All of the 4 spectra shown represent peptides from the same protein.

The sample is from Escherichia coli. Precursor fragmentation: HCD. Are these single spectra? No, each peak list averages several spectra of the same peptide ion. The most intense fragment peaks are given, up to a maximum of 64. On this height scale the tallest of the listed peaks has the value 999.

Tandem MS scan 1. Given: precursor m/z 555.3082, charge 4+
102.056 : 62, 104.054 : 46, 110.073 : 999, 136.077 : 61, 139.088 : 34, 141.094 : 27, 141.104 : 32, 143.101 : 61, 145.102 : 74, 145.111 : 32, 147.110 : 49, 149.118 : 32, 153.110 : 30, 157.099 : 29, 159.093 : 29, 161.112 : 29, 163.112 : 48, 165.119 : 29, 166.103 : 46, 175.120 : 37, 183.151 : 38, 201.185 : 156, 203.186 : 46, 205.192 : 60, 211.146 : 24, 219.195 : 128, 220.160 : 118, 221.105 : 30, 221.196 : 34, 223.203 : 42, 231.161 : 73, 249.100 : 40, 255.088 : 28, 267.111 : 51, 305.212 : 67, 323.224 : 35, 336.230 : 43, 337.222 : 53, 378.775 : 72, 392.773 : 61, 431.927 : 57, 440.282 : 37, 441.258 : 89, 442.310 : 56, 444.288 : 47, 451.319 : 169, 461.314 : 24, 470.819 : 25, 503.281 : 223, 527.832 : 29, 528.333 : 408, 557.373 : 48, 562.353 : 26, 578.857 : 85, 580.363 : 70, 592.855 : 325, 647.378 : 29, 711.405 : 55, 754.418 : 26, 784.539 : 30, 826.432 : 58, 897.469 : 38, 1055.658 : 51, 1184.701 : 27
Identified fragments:
451.319	y1 +K[iTRAQ8plex]
580.363	y2 +E
711.405	y3 +M
826.432	y4 +D
897.469	y5 +A
461.314	b1 +[iTRAQ8plex]-R
231.161	b1(2+)
336.230	b3(2+) +IP
784.539	b4 +I
392.773	b4(2+)
442.310	b5(2+) +V
470.819	b6(2+) +G
1055.658	b7 +D
528.333	b7(2+)
1184.701	b8 +E
592.855	b8(2+)
441.258	b9(3+) +H
754.418	b11(2+) +AD
503.281	b11(3+)
562.353	y2-H2O
557.373	b2-NH3
157.099	internal VG
183.151	internal IP-CO
211.146	internal IP
249.100	internal EH-H2O
267.111	internal EH
102.056	immonium E
104.054	immonium M
110.073	immonium H
305.212	intact tag
Potential peptides: {"[iTRAQ8plex]-RIPIVGDEHADMEK[iTRAQ8plex]": 0.99}

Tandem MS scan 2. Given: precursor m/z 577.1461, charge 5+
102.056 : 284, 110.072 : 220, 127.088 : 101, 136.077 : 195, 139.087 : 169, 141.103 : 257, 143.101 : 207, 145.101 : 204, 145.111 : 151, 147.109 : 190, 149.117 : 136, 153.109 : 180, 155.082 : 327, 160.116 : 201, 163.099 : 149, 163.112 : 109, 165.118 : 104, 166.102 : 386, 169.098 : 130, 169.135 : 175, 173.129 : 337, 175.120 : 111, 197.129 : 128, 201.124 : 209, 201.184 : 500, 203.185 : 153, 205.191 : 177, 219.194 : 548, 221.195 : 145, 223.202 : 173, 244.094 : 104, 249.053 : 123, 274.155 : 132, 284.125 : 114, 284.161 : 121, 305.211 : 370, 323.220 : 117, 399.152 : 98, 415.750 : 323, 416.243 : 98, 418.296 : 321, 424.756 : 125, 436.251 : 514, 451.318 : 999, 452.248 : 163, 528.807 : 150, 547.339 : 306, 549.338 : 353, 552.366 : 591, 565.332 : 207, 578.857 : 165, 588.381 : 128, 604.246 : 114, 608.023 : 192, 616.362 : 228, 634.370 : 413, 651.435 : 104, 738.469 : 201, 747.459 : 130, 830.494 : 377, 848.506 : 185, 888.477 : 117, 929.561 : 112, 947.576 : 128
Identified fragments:
451.318	y1 +K[iTRAQ8plex]
552.366	y2 +T
651.435	y3 +V
738.469	y4 +S
608.023	y12(3+)
418.296	b1 +[iTRAQ8plex]-L
547.339	b2 +E
634.370	b3 +S
747.459	b4 +I
848.506	b5 +T
947.576	b6 +V
616.362	b3-H2O
830.494	b5-H2O
929.561	b6-H2O
284.125	internal PAD
284.161	internal PVS
399.152	internal PADD
888.477	internal PADDK[iTRAQ8plex]G
102.056	immonium E
305.211	intact tag
Potential peptides: {"[iTRAQ8plex]-LESITVLPADDK[iTRAQ8plex]GPVSVTK[iTRAQ8plex]": 0.99}

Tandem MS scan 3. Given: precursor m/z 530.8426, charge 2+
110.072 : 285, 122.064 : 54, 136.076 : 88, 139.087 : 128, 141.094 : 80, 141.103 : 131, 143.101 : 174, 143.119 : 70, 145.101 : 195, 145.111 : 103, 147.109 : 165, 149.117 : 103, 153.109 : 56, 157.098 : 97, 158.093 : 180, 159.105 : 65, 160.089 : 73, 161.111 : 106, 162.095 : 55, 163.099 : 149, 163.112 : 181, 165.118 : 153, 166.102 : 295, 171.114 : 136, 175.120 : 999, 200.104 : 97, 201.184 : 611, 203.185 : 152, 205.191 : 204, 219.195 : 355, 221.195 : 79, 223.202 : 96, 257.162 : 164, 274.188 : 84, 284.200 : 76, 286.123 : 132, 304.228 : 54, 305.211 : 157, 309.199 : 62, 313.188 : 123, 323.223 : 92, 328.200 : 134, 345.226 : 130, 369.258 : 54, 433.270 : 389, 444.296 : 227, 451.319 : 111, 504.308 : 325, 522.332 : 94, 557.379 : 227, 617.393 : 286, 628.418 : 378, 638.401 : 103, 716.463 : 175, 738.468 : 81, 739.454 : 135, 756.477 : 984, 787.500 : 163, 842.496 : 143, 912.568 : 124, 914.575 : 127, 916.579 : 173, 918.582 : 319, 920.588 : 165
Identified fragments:
175.120	y1 +R
274.188	y2 +V
345.226	y3 +A
444.296	y4 +V
557.379	y5 +I
628.418	y6 +A
433.270	b1 +[iTRAQ8plex]-Q
504.308	b2 +A
617.393	b3 +I
716.463	b4 +V
787.500	b5 +A
158.093	y1-NH3
257.162	y2-NH3
328.200	y3-NH3
522.332	precursor-NH3(2+)
284.200	internal AIV
305.211	intact tag
Potential peptides: {"[iTRAQ8plex]-QAIVAVR": 0.99}

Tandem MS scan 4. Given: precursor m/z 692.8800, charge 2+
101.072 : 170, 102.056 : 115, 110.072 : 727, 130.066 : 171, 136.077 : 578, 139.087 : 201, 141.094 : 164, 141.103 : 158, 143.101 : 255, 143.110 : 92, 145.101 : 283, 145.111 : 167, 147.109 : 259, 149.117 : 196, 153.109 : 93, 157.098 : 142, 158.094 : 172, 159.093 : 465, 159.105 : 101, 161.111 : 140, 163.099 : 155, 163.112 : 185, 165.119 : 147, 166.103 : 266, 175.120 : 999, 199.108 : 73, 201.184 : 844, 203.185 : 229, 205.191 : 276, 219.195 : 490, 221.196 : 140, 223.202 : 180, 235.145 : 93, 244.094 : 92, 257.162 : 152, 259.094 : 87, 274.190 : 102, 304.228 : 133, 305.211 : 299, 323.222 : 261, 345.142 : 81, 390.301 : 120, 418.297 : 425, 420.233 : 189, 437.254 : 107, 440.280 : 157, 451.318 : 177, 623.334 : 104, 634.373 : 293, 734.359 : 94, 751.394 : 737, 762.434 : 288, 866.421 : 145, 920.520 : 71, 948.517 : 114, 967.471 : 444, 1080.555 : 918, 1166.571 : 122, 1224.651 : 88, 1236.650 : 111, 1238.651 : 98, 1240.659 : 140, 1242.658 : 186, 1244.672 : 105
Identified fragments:
175.120	y1 +R
274.190	y2 +V
437.254	y3 +Y
623.334	y4 +W
751.394	y5 +Q
866.421	y6 +D
967.471	y7 +T
418.297	b1 +[iTRAQ8plex]-L
634.373	b3 +TD
762.434	b4 +Q
948.517	b5 +W
158.094	y1-NH3
257.162	y2-NH3
390.301	a1
920.520	a5
345.142	internal TDQ
101.072	immonium Q
136.077	immonium Y
159.093	immonium W
305.211	intact tag
Potential peptides: {"[iTRAQ8plex]-LTDQWYVR": 0.99}

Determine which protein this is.
Valine--tRNA ligase (valS, P07118).

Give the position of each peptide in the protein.
RIPIVGDEHADMEK (258-271), LTDQWYVR (378-385), QAIVAVR (802-808), LESITVLPADDKGPVSVTK (850-868).

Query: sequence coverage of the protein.
48 of its 951 residues (5%).